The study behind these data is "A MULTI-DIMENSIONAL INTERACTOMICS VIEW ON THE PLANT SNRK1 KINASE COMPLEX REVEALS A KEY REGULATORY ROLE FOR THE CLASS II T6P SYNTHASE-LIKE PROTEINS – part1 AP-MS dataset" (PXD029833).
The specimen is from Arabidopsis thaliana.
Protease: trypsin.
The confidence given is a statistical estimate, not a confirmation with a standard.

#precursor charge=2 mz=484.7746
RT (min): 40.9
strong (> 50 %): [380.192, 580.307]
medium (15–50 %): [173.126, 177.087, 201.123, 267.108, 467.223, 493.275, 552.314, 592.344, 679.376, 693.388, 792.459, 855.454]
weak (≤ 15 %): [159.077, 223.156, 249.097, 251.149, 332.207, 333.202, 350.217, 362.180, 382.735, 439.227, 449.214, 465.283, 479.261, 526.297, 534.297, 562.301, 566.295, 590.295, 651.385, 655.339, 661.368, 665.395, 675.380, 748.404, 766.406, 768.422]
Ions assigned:
159.08,y2-H2O
173.13,a2
177.09,y2
201.12,b2
223.16,HI-CO internal
249.10,EH-H2O internal
251.15,HI internal
267.11,EH internal
350.22,HIV internal
362.18,IEH-H2O internal
380.19,IEH internal
467.22,SIEH internal
479.26,EHIV internal
493.28,IEHI internal
526.30,y5
552.31,a5
562.30,b5-H2O
580.31,b5
655.34,y6
665.40,a6
675.38,b6-H2O
693.39,b6
768.42,y7
792.46,b7
855.45,y8
Sequence: LSIEHIVSA
Conf.: very strong
Not ruled out: -
Formula: C43H73N11O14
Matched intensity: 81%
Measured neutral mass: 967.535 Da
Order not shown by the fragments: S8-A9